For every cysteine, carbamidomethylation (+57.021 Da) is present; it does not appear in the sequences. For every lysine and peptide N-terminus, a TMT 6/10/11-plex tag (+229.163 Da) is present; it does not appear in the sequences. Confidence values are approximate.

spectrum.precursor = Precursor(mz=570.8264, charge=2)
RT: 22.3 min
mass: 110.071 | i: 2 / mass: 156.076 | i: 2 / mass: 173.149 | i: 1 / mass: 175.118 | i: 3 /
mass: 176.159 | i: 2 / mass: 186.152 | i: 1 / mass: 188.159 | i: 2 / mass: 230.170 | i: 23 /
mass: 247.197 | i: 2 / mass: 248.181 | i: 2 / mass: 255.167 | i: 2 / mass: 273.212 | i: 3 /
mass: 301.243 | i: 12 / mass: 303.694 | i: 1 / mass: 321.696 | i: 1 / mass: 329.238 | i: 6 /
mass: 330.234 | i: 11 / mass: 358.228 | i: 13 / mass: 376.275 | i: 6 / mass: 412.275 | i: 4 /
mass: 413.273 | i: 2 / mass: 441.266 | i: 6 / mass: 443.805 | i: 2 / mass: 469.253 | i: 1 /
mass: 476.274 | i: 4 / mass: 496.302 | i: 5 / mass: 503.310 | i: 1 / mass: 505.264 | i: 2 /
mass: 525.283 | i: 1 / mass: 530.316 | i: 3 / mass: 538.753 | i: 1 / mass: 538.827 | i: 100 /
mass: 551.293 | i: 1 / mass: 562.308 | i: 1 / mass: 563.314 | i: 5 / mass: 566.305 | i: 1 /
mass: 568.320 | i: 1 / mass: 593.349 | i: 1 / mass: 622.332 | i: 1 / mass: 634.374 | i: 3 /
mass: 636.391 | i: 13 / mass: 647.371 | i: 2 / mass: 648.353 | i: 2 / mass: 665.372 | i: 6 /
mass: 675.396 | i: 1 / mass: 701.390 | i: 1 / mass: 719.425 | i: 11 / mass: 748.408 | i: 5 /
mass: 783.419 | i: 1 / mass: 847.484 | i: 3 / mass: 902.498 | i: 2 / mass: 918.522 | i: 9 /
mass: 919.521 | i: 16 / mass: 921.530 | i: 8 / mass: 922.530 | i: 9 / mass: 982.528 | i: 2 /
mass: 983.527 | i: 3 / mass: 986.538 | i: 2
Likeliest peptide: VM[+15.9949]PPPQAR (0.90)
Mods: oxidation on M2
Chemical formula: C47[13C]4H86N13[15N]O13S
Calculated mass: 1139.6324 Da
Precursor mass error: +5.1 ppm
Share of listed intensity explained: 49%
Bond coverage: 4 of 7
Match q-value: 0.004
Source protein: NADH dehydrogenase (Ubiquinone) flavoprotein 3 (Ndufv3, Q91WP8)
Measured neutral mass: 1139.638 Da
Order taken from the database: P4-A7
Fragment annotation: 175.118 (y1); 568.320 (y5); 665.372 (y6); 329.238 (b1); 476.274 (b2); 551.293 (y5-NH3); 748.408 (y7-CH4SO); 412.275 (b2-CH4SO); 301.243 (a1); 538.827 (parent-CH4SO++); 562.308 (parent-NH3++); 230.170 (cleaved tag)

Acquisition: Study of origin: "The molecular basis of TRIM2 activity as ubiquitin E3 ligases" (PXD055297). Species listed for the study: Homo sapiens and Mus musculus. Enzyme: trypsin. Fragmentation mode: HCD.